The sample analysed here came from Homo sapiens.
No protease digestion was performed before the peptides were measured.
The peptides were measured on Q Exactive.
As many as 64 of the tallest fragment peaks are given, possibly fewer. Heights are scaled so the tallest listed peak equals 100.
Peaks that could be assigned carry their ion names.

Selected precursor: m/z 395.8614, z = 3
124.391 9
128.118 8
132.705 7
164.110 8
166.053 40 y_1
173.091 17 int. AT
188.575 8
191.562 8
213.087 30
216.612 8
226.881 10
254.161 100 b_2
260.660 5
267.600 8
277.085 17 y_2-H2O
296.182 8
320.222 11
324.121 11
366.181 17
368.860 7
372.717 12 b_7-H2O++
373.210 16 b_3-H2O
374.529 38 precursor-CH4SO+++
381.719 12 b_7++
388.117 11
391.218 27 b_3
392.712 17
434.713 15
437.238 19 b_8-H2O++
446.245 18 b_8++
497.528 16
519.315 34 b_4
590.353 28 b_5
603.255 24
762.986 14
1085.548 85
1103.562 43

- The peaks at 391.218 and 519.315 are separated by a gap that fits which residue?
  For a gap of 128.097, the match is lysine (K), with residue mass 128.095.

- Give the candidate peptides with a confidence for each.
  RPHKATAEEM(+15.99) - secure

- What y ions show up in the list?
  y1.